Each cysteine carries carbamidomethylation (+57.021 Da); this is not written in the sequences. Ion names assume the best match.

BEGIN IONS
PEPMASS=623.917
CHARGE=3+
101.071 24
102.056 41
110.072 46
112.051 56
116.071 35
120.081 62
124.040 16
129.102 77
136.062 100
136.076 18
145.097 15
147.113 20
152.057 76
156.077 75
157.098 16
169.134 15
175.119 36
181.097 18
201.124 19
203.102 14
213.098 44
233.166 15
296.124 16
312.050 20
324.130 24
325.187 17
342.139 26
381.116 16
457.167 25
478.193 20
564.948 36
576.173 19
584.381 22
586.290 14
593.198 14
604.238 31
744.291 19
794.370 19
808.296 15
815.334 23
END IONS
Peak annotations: y1 +H at 156.08 | y2 +G at 213.10 | y3 +E at 342.14 | y4 +D at 457.17 | y5 +F at 604.24 | y7 +GM(+15.99) at 808.30 | b3 +QAT(+79.97) at 381.12 | b5 +PD at 593.20 | y3-H2O at 324.13 | y7-CH4SO at 744.29 | y8-CH4SO at 815.33 | b5-NH3 at 576.17 | b8-H3PO4 at 794.37 | a1 at 101.07 | imm E at 102.06 | imm H at 110.07 | imm F at 120.08
Proposed peptide: QAT(+79.97)PDLEGVAGM(+15.99)FDEGH
Reliability: 99%
Cleavages seen: 8 of 16
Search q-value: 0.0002
From protein: Nuclear import and export protein Msn5 (NCU02387, Q7S4P7)
Residues: 1260-1276
Neutral mass: 1868.729 Da

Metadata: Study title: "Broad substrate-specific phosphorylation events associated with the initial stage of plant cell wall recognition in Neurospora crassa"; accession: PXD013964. The material is from Neurospora crassa. Recorded for this sample: strain: FGSC 2489; genotype: wild type; medium: Vogel's salts, pre-grown on 2% sucrose; treatment: D-glucose; dose: 2 mM; time: 2 minute; extract: IMAC phosphopeptide enrichment. Protein digestion was performed with trypsin. Acquisition was done on Q Exactive.